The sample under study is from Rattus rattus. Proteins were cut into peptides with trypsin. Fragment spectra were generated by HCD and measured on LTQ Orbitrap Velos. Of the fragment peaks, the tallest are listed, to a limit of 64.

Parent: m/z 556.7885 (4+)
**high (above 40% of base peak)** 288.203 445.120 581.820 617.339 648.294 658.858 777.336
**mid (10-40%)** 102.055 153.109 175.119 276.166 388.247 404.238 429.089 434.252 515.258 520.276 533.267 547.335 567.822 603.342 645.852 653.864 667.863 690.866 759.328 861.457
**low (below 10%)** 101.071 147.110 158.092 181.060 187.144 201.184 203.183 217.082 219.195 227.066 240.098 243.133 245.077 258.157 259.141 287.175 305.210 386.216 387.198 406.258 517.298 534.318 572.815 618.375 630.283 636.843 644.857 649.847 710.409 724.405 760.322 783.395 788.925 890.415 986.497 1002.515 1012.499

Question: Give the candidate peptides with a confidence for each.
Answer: (+304.21)-TQLERTEATLEDEQTR, 0.99

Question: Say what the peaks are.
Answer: imm(Q) (101.07) | imm(E) (102.06) | y1-NH3 (158.09) | y1 (175.12) | internal-ED-CO (217.08) | internal-ED-H2O (227.07) | internal-LE (243.13) | internal-ED (245.08) | y2-H2O (258.16) | y2-NH3 (259.14) | y2 (276.17) | intact tag (305.21) | y3-H2O (386.22) | y3-NH3 (387.20) | b1 (406.26) | y4-H2O (515.26) | b6++ (517.30) | y4 (533.27) | b2 (534.32) | b7-H2O++ (572.82) | b7++ (581.82) | b8++ (617.34) | y5-H2O (630.28) | y5 (648.29) | b9-H2O++ (658.86) | b9++ (667.86) | b10++ (724.41) | y6-H2O (759.33) | y6-H2O M+1 (760.32) | y6 (777.34) | b11++ (788.93) | y7 (890.42)

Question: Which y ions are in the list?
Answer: y1, y2, y4, y5, y6 and y7.

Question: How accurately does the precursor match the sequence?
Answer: Expected m/z 556.7894; deviation -1.7 ppm.

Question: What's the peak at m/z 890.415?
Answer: Assignment for m/z 890.415: y7, i.e. the last 7 residues (LEDEQTR), charge 1+.

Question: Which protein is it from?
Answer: Ribosome-binding protein 1 (Rrbp1, F1M853, Rattus norvegicus), residues 1335 to 1350.